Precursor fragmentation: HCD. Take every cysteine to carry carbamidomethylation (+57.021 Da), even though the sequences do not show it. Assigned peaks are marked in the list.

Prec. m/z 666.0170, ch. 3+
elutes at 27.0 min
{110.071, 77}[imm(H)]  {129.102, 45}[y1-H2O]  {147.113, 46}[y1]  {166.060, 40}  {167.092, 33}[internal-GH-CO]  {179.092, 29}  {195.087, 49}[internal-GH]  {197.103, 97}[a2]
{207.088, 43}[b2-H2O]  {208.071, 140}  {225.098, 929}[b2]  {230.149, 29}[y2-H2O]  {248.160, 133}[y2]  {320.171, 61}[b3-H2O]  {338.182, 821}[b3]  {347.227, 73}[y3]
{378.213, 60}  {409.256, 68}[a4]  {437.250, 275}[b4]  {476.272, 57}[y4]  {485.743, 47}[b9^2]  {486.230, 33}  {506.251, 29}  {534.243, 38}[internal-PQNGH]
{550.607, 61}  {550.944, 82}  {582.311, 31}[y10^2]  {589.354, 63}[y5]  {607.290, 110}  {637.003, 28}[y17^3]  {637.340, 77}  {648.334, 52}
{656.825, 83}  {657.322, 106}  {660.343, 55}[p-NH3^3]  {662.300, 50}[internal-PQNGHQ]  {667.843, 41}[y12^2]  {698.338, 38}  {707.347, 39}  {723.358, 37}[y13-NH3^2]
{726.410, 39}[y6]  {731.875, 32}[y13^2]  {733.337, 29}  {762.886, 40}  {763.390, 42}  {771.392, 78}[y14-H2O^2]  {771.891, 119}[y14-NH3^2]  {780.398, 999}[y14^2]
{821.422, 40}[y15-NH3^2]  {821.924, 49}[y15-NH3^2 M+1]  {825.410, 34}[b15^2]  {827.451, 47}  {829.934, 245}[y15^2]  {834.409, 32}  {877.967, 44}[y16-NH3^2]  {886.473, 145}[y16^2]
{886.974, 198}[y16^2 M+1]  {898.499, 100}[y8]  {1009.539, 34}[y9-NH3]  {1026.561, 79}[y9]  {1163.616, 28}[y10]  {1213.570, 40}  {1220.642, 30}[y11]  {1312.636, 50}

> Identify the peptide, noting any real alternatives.
SHLVPQNGHQATHLEVTK
Confidence: very strong
Other candidates: none